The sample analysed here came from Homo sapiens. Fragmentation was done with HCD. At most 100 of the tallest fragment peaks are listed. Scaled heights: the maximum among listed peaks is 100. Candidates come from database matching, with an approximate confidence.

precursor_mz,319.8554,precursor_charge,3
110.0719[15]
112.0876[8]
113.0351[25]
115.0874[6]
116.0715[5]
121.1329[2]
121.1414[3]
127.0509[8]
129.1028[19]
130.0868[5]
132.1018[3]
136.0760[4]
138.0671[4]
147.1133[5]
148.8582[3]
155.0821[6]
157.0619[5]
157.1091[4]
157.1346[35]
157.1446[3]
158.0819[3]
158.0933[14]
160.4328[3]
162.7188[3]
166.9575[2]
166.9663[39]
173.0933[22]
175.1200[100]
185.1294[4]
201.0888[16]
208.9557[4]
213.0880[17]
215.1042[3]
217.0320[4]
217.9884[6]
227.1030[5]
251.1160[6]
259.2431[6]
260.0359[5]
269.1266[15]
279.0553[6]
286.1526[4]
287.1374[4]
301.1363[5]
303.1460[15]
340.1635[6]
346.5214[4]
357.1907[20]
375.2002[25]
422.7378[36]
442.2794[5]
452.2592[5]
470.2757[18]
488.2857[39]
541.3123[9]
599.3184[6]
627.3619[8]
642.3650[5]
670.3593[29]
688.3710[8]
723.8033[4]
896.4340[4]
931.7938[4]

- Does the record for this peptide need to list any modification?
  Yes. On the peptide: deamidation on Q7.

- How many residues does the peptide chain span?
  8 residues.

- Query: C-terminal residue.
  Arginine (R)

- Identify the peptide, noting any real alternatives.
  #1 IREAIAQ(deam)R | 99%

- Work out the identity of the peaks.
  175.12 y1 | 375.20 y3 | 488.29 y4 | 688.37 y6 | 422.74 y7++ | 470.28 b4 | 157.11 y1-H2O | 158.09 y1-NH3 | 286.15 y2-H2O | 287.14 y2-NH3 | 357.19 y3-H2O | 670.36 y6-H2O | 452.26 b4-H2O | 442.28 a4 | 112.09 imm(R-NH3)

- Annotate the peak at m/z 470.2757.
  The peak at m/z 470.2757 belongs to b4, i.e. the first 4 residues (IREA), charge 1+.

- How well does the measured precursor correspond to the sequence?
  The theoretical value, m/z 319.8541, yields a relative error of +4.2 ppm.

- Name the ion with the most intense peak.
  m/z 175.1200 is identified as y1, representing the last residue (R), charge 1+.